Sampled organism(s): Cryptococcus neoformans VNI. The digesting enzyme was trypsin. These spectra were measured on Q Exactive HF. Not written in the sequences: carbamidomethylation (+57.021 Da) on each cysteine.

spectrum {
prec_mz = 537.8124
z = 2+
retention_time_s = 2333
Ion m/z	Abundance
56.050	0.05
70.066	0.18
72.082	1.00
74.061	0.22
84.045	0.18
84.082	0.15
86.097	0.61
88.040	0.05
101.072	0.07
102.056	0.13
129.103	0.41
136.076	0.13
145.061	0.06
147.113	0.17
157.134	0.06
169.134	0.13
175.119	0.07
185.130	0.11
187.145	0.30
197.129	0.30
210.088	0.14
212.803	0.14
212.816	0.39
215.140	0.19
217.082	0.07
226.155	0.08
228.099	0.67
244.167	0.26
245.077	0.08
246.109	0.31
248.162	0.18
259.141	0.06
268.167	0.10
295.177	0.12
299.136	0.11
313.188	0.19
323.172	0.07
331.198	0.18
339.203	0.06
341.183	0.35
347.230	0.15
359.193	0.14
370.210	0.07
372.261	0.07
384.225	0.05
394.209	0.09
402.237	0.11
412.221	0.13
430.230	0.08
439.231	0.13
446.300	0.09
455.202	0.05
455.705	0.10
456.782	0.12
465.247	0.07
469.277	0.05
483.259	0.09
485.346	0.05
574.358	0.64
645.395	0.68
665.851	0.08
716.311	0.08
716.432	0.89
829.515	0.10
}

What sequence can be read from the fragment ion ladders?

The neutral mass is 1073.610 Da for the 2+ precursor at m/z 537.8124.

y ladder from the C-terminus, baseline water + proton = 19.018:
y1 147.113: +128.095 = K
y2 248.162: +101.049 = T
y3 347.230: +99.068 = V
y4 446.300: +99.070 = V
y 574.358: +128.058 = a gap that may be Q, or A + G (this step gives no order)
y 645.395: +71.037 = A
y 716.432: +71.037 = A
y 829.515: +113.083 = L/I
From the end of the y ladder to the whole peptide (MH+): 245.10 = a gap that may be M + N (this step gives no order)

Beginning at a proton (1.007), read the b ions from the N-terminus:
b2 145.061: +144.054 = a gap that may be G + S (this step gives no order)
b3 246.109: +101.048 = T
b4 359.193: +113.084 = L/I
b5 430.230: +71.037 = A

Result: [144.054 Da]TLAA[128.058 Da]VVTK, incomplete where a mass is shown. I and L are not distinguished.

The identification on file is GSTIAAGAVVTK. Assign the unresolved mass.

144.054: GS, 144.053 by calculation
128.058: GA, 128.059 by calculation
The whole peptide comes to 1073.608 Da, against 1073.610 measured.

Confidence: almost certain
Marked peaks: 147.113 -> y1, 248.162 -> y2, 347.230 -> y3, 446.300 -> y4, 574.358 -> y6, 645.395 -> y7, 716.432 -> y8, 829.515 -> y9, 145.061 -> b2, 246.109 -> b3, 359.193 -> b4, 430.230 -> b5, 129.103 -> y1-H2O, 456.782 -> y10-H2O²⁺, 228.099 -> b3-H2O, 341.183 -> b4-H2O, 412.221 -> b5-H2O, 483.259 -> b6-H2O, 331.198 -> a4, 402.237 -> a5, 157.134 -> int IA-CO, 185.130 -> int IA, 187.145 -> int TI-CO, 197.129 -> int TI-H2O, 215.140 -> int TI, 313.188 -> int IAAG, 72.082 -> immonium V, 74.061 -> immonium T, 84.082 -> immonium K-NH3, 86.097 -> immonium L/I